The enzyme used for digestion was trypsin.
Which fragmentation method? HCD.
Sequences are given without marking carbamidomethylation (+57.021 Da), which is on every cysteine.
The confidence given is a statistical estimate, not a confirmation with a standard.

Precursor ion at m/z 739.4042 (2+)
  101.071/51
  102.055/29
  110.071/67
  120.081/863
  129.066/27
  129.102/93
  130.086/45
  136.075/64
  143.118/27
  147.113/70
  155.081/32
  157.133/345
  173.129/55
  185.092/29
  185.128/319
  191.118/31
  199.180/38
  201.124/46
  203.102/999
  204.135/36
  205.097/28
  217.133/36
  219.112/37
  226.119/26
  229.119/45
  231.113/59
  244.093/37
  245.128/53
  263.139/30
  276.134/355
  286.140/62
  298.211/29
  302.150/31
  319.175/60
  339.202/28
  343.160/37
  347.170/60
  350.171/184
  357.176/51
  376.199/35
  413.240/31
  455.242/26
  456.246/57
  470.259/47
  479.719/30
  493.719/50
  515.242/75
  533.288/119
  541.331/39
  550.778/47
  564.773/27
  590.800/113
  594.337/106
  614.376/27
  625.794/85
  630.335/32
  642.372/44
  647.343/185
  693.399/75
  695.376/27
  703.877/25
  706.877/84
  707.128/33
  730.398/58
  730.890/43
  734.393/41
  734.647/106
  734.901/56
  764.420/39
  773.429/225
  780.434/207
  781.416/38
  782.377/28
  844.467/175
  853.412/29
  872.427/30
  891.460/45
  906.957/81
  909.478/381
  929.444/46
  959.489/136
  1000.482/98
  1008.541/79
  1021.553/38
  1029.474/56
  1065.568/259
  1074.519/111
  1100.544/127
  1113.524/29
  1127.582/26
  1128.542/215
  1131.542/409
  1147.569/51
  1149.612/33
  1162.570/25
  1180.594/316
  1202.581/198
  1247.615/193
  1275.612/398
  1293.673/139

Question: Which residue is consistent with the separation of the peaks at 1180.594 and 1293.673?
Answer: The peaks are 113.079 apart, matching leucine or isoleucine (L/I) with residue mass 113.084.

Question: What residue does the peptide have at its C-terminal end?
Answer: Lysine, i.e. K.

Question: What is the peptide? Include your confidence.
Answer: AIIDGVESVSRFGK
Assignment confidence: 99%

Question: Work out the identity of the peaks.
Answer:
E immonium 102.06
F immonium 120.08
y1-H2O 129.10
y1-NH3 130.09
y1 147.11
a2 157.13
b2 185.13
y2 204.14
internal IDG 286.14
b3 298.21
b4 413.24
y8++ 455.24
b5 470.26
y10++ 533.29
y11++ 590.80
y5 594.34
y12++ 647.34
y6 693.40
y13-NH3++ 695.38
y13++ 703.88
prec-H2O++ 730.40
prec-NH3++ 730.89
y7 780.43
y8-H2O 891.46
y8 909.48
y9 1008.54
y10 1065.57
y11 1180.59
y12 1293.67

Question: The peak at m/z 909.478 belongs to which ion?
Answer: At m/z 909.478: y8, corresponding to the last 8 residues (ESVSRFGK), charge 1+.

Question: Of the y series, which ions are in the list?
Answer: y1, y2, y5, y6, y7, y8, y9, y10, y11, y12 and y13.